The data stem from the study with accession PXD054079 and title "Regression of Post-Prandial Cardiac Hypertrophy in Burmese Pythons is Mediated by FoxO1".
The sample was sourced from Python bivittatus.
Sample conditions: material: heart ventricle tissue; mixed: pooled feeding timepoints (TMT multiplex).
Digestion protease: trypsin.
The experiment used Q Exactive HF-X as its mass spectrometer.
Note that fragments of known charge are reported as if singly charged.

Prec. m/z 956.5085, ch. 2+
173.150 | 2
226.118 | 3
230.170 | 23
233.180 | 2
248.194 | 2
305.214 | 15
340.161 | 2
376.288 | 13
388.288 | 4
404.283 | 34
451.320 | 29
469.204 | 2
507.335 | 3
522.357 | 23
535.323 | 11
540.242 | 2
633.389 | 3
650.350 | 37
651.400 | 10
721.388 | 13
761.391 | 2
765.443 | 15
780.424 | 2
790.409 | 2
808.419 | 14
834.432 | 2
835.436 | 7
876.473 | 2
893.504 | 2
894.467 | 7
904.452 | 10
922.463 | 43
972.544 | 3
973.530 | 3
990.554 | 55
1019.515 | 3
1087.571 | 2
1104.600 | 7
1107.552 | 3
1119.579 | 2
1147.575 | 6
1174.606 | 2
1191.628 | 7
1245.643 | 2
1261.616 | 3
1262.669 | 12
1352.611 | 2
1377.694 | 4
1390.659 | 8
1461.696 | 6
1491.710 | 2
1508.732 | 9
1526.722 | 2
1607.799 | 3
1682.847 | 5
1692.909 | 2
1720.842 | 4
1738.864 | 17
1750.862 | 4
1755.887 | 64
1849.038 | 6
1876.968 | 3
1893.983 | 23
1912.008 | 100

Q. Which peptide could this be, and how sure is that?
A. {"[TMTpro]-VMDASNPQNEAK[TMTpro]": 0.99}

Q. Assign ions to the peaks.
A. internal-PQ 226.118; intact tag 305.214; internal-NPQ 340.161; a1 376.288; b1 404.283; y1 451.320; internal-PQNE 469.204; y2 522.357; b2 535.323; internal-PQNEA 540.242; y3-H2O 633.389; b3 650.350; y3 651.400; b4 721.388; y4 765.443; a5 780.424; b5-H2O 790.409; b5 808.419; y5-NH3 876.473; y5 893.504; a6 894.467; b6-H2O 904.452; b6 922.463; y6-H2O 972.544; y6-NH3 973.530; y6 990.554; b7 1019.515; y7-NH3 1087.571; y7 1104.600; a8 1119.579; b8 1147.575; y8-NH3 1174.606; y8 1191.628; y9-NH3 1245.643; b9 1261.616; y9 1262.669; y10 1377.694; b10 1390.659; b11 1461.696; y11-NH3 1491.710; y11 1508.732; p 1912.008

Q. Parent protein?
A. Coronin (CORO1C, A0A9F2WEE3), residues 870 to 881.

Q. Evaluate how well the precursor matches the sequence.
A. The calculated value is m/z 956.5081, and the resulting error is +0.4 ppm.

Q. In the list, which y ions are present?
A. y1, y2, y3, y4, y5, y6, y7, y8, y9, y10 and y11.

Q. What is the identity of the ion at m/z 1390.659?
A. m/z 1390.659 is assigned as b10, that is, the first 10 residues (VMDASNPQNE), charge 1+.